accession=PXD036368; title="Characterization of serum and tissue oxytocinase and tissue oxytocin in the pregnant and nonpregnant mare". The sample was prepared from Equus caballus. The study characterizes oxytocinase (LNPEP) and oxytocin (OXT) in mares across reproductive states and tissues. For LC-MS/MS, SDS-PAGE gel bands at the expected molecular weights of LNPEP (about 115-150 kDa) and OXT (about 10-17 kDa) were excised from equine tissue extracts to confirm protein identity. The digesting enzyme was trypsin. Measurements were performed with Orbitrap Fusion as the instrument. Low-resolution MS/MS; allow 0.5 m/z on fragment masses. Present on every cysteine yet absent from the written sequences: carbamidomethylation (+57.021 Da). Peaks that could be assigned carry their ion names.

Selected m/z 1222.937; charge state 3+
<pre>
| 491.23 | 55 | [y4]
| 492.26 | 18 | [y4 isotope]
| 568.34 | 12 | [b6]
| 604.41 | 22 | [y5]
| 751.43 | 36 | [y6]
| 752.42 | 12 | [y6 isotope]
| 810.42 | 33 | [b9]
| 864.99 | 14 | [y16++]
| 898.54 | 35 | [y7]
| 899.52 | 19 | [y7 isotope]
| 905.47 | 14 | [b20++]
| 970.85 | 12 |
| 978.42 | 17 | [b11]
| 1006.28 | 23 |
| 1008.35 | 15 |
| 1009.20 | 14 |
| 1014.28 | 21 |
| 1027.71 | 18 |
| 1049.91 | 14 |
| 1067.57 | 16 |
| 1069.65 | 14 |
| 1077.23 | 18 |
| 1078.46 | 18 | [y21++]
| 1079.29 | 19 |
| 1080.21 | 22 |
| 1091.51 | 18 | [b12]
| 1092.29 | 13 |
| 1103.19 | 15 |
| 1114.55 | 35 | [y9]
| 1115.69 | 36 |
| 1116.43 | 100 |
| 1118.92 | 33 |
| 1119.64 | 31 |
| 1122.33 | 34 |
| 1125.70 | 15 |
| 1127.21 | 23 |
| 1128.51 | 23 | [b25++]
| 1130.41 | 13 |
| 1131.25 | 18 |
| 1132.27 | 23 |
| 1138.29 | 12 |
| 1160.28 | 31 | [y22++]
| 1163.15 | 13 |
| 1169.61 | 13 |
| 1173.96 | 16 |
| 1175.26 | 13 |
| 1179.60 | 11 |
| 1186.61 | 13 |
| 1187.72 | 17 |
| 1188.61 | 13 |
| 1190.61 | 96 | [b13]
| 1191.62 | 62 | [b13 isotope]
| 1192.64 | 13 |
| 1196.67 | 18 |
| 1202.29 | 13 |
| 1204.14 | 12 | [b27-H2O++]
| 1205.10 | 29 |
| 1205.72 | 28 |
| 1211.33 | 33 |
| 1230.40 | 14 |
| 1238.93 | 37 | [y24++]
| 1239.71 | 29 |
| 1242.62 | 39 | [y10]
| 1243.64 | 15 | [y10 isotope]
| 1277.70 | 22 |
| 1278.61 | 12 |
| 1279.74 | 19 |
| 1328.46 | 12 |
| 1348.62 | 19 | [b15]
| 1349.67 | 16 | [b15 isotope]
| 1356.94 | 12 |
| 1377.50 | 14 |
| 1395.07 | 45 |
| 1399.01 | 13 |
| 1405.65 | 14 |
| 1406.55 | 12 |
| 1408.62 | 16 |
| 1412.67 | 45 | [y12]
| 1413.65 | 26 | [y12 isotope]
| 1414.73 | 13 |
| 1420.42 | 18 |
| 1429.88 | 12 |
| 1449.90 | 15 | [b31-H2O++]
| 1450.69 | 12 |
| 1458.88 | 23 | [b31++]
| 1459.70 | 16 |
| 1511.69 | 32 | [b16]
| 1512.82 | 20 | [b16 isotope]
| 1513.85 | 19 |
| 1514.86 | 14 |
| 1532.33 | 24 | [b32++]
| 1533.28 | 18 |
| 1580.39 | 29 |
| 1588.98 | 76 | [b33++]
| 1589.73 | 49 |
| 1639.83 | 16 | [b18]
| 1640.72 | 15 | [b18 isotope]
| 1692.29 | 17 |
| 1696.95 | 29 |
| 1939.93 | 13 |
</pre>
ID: VGEPGQAGNPALVSAYGAGLEGGTTGIQSEFFINTTR
Conf.: secure
Close rivals: none in contention
PTMs: none; Molecular formula: C160H248N44O55; Matched intensity: 43%; Backbone bonds with an ion: 17 of 36; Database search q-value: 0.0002; Protein's organism: Equus caballus; Residues whose order the peaks leave open: V1-Q6, A7-N9, P10-A11, S14-A15, G17-A18, G19-L20, G22-T25, G26-I27, S29-E30, N34-R37